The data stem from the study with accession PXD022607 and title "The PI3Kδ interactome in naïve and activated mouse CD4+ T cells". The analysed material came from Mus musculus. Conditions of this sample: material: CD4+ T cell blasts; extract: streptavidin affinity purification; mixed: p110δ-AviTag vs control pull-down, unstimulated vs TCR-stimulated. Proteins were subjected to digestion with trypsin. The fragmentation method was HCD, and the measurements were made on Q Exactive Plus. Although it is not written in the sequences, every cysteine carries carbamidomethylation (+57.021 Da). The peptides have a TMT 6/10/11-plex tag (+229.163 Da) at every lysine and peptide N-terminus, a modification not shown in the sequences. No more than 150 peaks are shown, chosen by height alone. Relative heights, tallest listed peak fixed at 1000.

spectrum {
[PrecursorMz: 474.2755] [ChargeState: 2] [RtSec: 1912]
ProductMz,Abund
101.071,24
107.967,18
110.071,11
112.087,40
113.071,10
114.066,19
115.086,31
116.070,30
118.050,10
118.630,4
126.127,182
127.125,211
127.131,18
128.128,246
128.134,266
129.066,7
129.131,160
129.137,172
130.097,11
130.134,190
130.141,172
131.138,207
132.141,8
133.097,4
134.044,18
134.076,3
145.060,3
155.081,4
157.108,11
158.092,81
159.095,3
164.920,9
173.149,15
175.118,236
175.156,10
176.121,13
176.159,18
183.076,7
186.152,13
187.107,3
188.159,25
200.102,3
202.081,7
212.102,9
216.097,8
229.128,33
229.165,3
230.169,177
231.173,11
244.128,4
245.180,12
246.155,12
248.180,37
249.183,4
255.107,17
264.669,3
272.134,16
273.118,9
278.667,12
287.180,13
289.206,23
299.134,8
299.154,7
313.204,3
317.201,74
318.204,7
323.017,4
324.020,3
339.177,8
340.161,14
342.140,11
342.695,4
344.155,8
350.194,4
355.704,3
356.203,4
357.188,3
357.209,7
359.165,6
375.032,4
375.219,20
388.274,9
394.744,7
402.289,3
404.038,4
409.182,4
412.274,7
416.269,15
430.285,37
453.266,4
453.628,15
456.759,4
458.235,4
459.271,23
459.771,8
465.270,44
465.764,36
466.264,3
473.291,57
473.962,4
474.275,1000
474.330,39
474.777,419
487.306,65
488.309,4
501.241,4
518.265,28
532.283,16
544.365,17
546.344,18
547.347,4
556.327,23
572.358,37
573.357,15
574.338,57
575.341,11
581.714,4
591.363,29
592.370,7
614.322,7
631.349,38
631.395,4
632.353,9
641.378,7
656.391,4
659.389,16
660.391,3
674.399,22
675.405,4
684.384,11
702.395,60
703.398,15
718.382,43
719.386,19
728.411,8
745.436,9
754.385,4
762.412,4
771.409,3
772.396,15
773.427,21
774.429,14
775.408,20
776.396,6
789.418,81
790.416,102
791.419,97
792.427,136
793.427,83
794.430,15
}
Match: SLGSQAR, firm
Modifications: only the fixed ones | Theoretical neutral mass: 946.5399 Da | Cleavages seen: 6 of 6 | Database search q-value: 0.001 | Source protein: Caspase recruitment domain family, member 6 (Card6, E9PWH2) | Species: Mus musculus | Residues the ladder does not order: none
Fragment ions:
101.071,immonium Q
112.087,immonium R-NH3
126.127,tag reporter
127.125,tag reporter
127.131,tag reporter
128.128,tag reporter
128.134,tag reporter
129.131,tag reporter
129.137,tag reporter
130.134,tag reporter
130.141,tag reporter
131.138,tag reporter
132.141,tag reporter 13C
157.108,y1-H2O+
158.092,y1-NH3+
159.095,y1-NH3+ 13C
175.118,y1+
176.121,y1+ 13C
229.128,y2-NH3+
230.169,intact tag
231.173,intact tag 13C
246.155,y2+
255.107,GSQ-H2O internal
273.118,GSQ internal
289.206,a1+
317.201,b1+
318.204,b1+ 13C
344.155,GSQA internal
356.203,y3-H2O+
357.188,y3-NH3+
402.289,a2+
412.274,b2-H2O+
430.285,b2+
465.270,precursor-H2O++
465.764,precursor-NH3++
466.264,precursor-NH3++ 13C
474.275,precursor++
474.777,precursor++ 13C
487.306,b3+
488.309,b3+ 13C
501.241,y5-NH3+
518.265,y5+
546.344,a4+
547.347,a4+ 13C
556.327,b4-H2O+
574.338,b4+
575.341,b4+ 13C
614.322,y6-NH3+
631.349,y6+
632.353,y6+ 13C
674.399,a5+
675.405,a5+ 13C
684.384,b5-H2O+
702.395,b5+
703.398,b5+ 13C
745.436,a6+
773.427,b6+
774.429,b6+ 13C